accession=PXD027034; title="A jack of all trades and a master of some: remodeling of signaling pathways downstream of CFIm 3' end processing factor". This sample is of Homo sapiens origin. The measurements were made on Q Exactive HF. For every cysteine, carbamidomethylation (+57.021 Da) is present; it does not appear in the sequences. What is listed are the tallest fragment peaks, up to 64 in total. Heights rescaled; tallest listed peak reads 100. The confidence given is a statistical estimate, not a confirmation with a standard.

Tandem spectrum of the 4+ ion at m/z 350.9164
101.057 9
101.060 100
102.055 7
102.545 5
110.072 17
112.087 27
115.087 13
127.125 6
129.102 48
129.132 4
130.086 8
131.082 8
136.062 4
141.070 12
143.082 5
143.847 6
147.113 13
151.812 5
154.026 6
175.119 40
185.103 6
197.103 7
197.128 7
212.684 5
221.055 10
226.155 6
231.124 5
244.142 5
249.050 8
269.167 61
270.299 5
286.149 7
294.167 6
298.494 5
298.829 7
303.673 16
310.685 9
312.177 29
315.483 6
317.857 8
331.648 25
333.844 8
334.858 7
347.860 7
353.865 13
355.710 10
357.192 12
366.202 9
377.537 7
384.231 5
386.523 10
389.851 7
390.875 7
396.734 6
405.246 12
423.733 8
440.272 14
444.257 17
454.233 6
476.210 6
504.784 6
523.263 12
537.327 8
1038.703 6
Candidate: NEGRPET[Phospho]PKHR (very high)
Modifications: phosphorylation on T7
Elemental formula: C54H90N21O21P
Calculated monoisotopic mass: 1399.6358 Da
Source protein: Nipped-B-like protein (NIPBL, Q6KC79)
Protein positions: 751-761
Stretches of unproven order: N1-E2, G3-R4, P5-T7
Assignments: 102.055 [imm. E], 110.072 [imm. H], 112.087 [imm. R-NH3], 175.119 [y1], 269.167 [y4++], 294.167 [y2-H2O], 310.685 [y5-H3PO4++], 312.177 [y2], 315.483 [y7+++], 386.523 [y9+++], 423.733 [y7-H3PO4++], 440.272 [y3], 537.327 [y4]